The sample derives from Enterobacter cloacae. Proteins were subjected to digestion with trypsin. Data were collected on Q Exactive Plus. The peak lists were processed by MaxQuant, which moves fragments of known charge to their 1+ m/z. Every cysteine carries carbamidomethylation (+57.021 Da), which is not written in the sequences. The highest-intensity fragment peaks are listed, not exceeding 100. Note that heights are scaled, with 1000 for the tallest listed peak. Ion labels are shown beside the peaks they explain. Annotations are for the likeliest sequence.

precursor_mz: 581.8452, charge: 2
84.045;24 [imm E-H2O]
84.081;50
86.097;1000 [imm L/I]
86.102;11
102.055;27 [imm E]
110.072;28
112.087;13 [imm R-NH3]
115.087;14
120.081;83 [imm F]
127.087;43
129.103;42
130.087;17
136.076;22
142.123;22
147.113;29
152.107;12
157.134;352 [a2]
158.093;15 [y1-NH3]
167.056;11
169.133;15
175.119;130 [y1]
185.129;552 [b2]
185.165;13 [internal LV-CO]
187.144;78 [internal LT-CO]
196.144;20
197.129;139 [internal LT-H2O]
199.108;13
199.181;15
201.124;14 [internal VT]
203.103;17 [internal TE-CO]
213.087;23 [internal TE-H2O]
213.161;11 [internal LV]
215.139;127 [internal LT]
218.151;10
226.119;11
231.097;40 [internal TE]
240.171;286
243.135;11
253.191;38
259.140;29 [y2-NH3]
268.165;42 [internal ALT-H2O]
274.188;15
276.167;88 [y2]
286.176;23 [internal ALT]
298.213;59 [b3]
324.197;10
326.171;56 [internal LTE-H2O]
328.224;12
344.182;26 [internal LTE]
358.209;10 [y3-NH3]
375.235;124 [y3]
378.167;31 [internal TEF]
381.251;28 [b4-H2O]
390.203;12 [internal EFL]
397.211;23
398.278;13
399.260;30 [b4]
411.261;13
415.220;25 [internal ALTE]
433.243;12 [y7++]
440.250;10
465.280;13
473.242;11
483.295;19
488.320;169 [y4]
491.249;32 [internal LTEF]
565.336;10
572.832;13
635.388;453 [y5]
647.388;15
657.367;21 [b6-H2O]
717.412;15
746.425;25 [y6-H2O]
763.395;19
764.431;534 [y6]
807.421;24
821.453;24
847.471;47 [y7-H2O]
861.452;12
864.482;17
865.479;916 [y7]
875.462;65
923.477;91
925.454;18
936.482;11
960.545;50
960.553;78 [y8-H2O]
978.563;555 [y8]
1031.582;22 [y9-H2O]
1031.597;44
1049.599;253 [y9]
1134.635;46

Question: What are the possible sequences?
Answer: LALTEFLVTR
Match probability: 99%

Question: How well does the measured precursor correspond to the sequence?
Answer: Error +0.1 ppm vs. calculated m/z 581.8452.